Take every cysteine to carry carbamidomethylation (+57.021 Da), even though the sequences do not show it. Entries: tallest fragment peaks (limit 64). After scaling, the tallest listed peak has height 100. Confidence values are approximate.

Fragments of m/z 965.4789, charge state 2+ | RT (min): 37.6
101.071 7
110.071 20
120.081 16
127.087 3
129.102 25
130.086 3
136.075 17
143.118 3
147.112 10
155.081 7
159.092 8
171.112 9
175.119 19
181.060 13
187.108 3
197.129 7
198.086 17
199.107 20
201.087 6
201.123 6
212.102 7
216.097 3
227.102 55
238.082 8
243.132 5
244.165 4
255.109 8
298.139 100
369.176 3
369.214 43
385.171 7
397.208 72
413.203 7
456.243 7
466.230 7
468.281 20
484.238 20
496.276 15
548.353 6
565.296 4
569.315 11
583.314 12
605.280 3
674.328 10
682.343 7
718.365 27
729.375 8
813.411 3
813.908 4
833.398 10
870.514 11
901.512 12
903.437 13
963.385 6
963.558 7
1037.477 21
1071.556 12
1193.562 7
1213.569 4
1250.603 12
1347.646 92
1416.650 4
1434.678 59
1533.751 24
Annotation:
ion	m/z
y1	175.119
y5	605.280
y6	718.365
y7	833.398
y9	1037.477
y11	1193.562
y12	1250.603
y13	1347.646
y13(2+)	674.328
y14	1434.678
y15	1533.751
b2	227.102
b3	298.139
b4	397.208
b5	496.276
b6	583.314
b6-18	565.296
a2	199.107
a4	369.214
a5	468.281
int. PG-28	127.087
int. AV-28	143.118
int. PG	155.081
int. AV	171.112
int. VS	187.108
int. EA	201.087
int. PGG	212.102
Imm-F	120.081
Call: PEAVVSPGGVGFDINCGVR 0.99
Modifications: only the fixed ones
Chemical formula: C83H132N24O27S
Monoisotopic mass: 1928.9414 Da
Bond coverage: 12 of 18
Protein match: RNA-splicing ligase RtcB homolog (RTCB, Q9Y3I0)
Protein positions: 107-125
Species: Homo sapiens
Neutral mass: 1928.943 Da

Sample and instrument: The sample is from Homo sapiens. Recorded for this sample: run type: fraction series; strain: MHCC97H; material: cells; health: hepatocellular carcinoma; method: Q Exactive, data-dependent LC-MS/MS. How were the ions fragmented? By HCD.